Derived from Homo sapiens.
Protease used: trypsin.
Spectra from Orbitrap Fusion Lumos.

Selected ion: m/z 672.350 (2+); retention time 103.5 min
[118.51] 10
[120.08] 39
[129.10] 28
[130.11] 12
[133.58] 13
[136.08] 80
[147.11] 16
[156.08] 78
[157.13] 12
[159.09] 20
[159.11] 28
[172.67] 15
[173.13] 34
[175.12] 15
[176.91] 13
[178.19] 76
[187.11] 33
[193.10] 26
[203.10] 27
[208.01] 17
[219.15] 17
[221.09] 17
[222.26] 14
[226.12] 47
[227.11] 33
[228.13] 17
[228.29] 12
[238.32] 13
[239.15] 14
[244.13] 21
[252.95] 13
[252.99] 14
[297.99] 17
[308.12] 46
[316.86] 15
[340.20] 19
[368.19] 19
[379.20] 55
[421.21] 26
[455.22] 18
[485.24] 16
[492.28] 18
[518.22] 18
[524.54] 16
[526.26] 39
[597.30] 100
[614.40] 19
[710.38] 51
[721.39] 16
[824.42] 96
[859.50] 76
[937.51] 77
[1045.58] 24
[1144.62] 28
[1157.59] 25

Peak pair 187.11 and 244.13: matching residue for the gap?
The gap amounts to 57.02; the matching residue is glycine (G) at residue mass 57.02.

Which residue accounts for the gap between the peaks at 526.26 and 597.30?
Gap: 71.04 | Match: alanine (A) | Residue mass: 71.04

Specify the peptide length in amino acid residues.
Residue count: 13.

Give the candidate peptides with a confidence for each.
VSGYLNLAADLAH
Estimated confidence: high
Competing matches: none

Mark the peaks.
136.08 is imm(Y), 156.08 is y1, 159.11 is a2, 187.11 is b2, 193.10 is GY-CO internal, 221.09 is GY internal, 226.12 is b3-H2O, 227.11 is y2, 228.13 is LN internal, 244.13 is b3, 308.12 is SGY internal, 340.20 is y3, 421.21 is SGYL internal, 455.22 is y4, 526.26 is y5, 597.30 is y6, 710.38 is y7, 824.42 is y8, 937.51 is y9, 1157.59 is y11

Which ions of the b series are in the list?
b2 and b3.

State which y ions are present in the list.
y1, y2, y3, y4, y5, y6, y7, y8, y9 and y11.